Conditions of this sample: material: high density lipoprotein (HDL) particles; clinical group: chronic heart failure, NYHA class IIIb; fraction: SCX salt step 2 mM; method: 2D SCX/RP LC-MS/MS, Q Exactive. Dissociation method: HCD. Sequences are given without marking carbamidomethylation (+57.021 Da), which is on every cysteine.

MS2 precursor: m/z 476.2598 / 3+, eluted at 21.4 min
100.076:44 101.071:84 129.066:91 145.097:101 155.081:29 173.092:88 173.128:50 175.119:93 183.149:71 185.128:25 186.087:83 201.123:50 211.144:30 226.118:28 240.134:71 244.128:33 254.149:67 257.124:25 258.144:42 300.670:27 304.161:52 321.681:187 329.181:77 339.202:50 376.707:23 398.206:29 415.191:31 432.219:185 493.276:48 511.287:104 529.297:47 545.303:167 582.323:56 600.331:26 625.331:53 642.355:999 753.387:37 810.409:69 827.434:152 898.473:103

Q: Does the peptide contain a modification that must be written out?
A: Nope.

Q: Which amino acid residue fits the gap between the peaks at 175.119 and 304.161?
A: It works out to 129.042, which fits glutamate (E) (residue mass 129.043).

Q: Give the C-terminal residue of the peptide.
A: That is arginine (R).

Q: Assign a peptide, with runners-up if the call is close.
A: ATVGSLAGQPLQER (very strong, 99%)

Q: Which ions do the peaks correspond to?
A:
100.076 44 none
101.071 84 imm(Q)
129.066 91 int. AG
145.097 101 a2
155.081 29 b2-H2O
173.092 88 b2
173.128 50 int. TV-CO
175.119 93 y1
183.149 71 int. PL-CO
185.128 25 int. LA
186.087 83 int. GQ
201.123 50 int. TV
211.144 30 int. PL
226.118 28 int. QP
240.134 71 int. TVG-H2O
244.128 33 int. VGS
254.149 67 b3-H2O
257.124 25 int. AGQ
258.144 42 int. TVG
300.670 27 none
304.161 52 y2
321.681 187 y5^2
329.181 77 b4
339.202 50 int. QPL
376.707 23 y6-H2O^2
398.206 29 b5-H2O
415.191 31 y3-NH3
432.219 185 y3
493.276 48 none
511.287 104 b6-H2O
529.297 47 b6
545.303 167 y4
582.323 56 b7-H2O
600.331 26 b7
625.331 53 y5-NH3
642.355 999 y5
753.387 37 y6-NH3
810.409 69 y7-NH3
827.434 152 y7
898.473 103 y8